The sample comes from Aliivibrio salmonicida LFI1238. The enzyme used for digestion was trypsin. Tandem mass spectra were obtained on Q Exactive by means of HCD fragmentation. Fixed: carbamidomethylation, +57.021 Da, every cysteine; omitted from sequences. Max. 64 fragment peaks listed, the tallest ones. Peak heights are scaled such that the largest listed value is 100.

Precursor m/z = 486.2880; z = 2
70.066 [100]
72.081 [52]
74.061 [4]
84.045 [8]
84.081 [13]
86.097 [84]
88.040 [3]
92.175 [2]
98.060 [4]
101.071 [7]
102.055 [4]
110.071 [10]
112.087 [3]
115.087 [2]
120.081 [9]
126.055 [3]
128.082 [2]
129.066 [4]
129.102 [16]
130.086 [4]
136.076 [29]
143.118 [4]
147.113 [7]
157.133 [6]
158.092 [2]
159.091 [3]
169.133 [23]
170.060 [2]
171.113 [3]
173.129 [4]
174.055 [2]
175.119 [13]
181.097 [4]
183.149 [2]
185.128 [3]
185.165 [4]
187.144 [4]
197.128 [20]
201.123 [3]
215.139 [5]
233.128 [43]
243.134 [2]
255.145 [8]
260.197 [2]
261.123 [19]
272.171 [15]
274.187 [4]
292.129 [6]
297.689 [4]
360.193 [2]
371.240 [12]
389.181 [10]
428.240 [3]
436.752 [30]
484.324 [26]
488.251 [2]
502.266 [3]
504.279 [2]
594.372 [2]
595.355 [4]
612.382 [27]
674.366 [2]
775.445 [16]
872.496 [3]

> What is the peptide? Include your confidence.
#1 VPYQIVPR: firm

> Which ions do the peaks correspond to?
imm(P) = 70.07; imm(L/I) = 86.10; imm(V) = 72.08; internal-PY-CO = 233.13; y7^2 = 436.75; imm(Y) = 136.08; y5 = 612.38; y4 = 484.32; a2 = 169.13; b2 = 197.13; internal-PY = 261.12; y6 = 775.45; y2 = 272.17; y1 = 175.12; y3 = 371.24; internal-PYQ = 389.18; imm(Q-NH3) = 84.05; y2-NH3 = 255.15; imm(Q) = 101.07; internal-YQ = 292.13; y5-NH3 = 595.36; imm(R-NH3) = 112.09; y7-NH3^2 = 428.24; y7 = 872.50; internal-PYQI = 502.27; b3 = 360.19; y1-NH3 = 158.09; b4 = 488.25; internal-YQIV = 504.28

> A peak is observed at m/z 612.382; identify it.
The signal at m/z 612.382 corresponds to y5, namely the last 5 residues (QIVPR), charge 1+.

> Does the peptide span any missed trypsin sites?
Missed cleavages: none.

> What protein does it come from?
UDP-glucose 4-epimerase (gne, B6EHF4), residues 283 to 290.

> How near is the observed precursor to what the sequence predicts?
Error +1.5 ppm vs. calculated m/z 486.2873.